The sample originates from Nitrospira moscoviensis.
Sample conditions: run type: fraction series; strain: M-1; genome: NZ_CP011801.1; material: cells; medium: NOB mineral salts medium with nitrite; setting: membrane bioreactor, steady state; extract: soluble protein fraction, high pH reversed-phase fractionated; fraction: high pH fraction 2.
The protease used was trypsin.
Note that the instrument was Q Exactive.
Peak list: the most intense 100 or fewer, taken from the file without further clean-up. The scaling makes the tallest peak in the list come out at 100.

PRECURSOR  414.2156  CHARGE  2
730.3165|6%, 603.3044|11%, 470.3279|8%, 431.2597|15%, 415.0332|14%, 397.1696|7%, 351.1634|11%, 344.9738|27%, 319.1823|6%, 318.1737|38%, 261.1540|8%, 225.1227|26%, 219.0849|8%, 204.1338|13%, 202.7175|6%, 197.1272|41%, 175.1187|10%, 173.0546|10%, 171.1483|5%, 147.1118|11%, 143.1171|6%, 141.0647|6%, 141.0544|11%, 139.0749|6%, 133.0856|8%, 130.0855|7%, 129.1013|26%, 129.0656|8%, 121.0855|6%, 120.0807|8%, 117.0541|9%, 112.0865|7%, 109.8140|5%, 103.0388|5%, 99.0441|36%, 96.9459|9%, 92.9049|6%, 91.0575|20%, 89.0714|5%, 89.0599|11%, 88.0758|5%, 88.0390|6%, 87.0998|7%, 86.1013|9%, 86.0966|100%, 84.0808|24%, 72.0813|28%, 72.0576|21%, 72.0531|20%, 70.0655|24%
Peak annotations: immonium K-NH3 84.0808 | immonium L/I 86.0966 | immonium L/I isotope 87.0998 | immonium D 88.0390 | y1-H2O 129.1013 | y1-NH3 130.0855 | y1 147.1118 | a2 197.1272 | y2 204.1338 | b2 225.1227 | y3 261.1540 | y4 318.1737 | b4 397.1696 | y5 431.2597 | y7 603.3044
Peptide call: [Gln->pyro-Glu]-QLGDLGGGK (0.99)
Modified residues: cyclisation to pyroglutamate on the N-terminus; Calculated mass: 826.4185 Da; Mass error: -2.2 ppm; Matched intensity: 46%; Cleavages seen: 6 of 8; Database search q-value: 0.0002; Protein: Uncharacterized protein (NITMOv2_0666, A0A0K2G911); Location: 70-78